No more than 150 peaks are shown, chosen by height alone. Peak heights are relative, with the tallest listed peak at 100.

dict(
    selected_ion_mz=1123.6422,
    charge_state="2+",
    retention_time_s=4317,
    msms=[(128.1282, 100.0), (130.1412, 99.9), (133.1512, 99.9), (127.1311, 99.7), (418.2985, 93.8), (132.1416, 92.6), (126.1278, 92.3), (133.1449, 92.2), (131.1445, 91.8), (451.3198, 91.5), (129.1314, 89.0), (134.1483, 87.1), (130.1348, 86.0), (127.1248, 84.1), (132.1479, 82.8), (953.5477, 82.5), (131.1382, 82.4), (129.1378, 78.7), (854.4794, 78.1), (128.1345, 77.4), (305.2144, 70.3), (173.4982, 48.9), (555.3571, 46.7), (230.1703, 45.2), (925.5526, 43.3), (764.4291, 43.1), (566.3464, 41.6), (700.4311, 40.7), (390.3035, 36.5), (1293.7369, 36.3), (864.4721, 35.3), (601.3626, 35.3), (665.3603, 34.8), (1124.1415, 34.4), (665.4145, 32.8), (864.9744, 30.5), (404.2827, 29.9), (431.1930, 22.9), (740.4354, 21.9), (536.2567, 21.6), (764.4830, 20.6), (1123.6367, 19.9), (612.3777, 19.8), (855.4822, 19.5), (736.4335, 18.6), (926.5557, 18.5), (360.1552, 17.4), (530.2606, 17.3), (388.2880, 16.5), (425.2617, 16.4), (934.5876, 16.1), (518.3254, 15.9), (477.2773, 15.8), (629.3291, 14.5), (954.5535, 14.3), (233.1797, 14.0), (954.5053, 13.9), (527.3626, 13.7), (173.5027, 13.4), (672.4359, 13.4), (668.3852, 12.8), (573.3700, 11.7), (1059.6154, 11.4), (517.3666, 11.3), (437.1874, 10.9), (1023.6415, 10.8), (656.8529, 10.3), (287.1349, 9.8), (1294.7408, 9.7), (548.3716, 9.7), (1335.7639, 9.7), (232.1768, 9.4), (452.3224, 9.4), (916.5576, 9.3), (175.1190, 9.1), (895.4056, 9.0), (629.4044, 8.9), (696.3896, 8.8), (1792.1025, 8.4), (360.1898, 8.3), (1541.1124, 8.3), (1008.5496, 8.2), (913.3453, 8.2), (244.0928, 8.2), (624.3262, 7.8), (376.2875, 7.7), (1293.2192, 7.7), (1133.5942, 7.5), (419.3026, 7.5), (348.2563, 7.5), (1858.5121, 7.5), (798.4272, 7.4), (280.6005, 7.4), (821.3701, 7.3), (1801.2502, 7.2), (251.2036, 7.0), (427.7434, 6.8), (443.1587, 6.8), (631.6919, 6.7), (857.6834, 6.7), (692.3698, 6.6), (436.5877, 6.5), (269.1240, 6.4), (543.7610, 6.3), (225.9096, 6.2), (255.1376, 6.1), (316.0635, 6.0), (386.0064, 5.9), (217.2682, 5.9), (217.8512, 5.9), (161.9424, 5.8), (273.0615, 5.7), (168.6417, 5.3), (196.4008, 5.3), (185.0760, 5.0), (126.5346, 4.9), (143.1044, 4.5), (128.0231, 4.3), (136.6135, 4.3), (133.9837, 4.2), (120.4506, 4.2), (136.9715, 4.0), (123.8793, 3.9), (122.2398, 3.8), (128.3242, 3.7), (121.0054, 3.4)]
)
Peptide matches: {"[+304.2071]-IHGQNVPFDAVVVDK[+304.2071]": 0.99}
Share of listed intensity explained: 72%
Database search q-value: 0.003
Fragment matches: [(128.13, "reporter ion"), (130.14, "reporter ion"), (133.15, "reporter ion"), (127.13, "reporter ion"), (418.30, "b1"), (132.14, "reporter ion"), (126.13, "reporter ion"), (133.14, "reporter ion"), (131.14, "reporter ion"), (451.32, "y1"), (129.13, "reporter ion"), (134.15, "reporter ion"), (130.13, "reporter ion"), (127.12, "reporter ion"), (132.15, "reporter ion"), (953.55, "b6"), (131.14, "reporter ion"), (129.14, "reporter ion"), (854.48, "b5"), (128.13, "reporter ion"), (305.21, "intact tag"), (555.36, "b2"), (925.55, "a6"), (566.35, "y2"), (390.30, "a1"), (1293.74, "y9"), (1124.14, "precursor^2+ isotope"), (665.41, "y3"), (431.19, "int(PFDA)"), (740.44, "b4"), (764.48, "y4"), (1123.64, "precursor^2+"), (612.38, "b3"), (855.48, "b5 isotope"), (926.56, "a6 isotope"), (360.16, "int(PFD)"), (530.26, "int(PFDAV)"), (934.59, "y6"), (629.33, "int(PFDAVV)"), (954.55, "b6 isotope"), (527.36, "a2"), (437.19, "int(HGQN)"), (656.85, "b9^2+"), (1294.74, "y9 isotope"), (452.32, "y1 isotope"), (419.30, "b1 isotope"), (692.37, "b10^2+")]

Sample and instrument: Species: Rattus norvegicus. Whole brain lysed in urea, Lys-C and trypsin digestion, 11-plex or 16-plex TMT labelling, offline basic reversed-phase fractionation, acidic LC-MS/MS on Orbitrap Fusion. Peptides were produced with trypsin as the protease. Acquired on Orbitrap Fusion with HCD.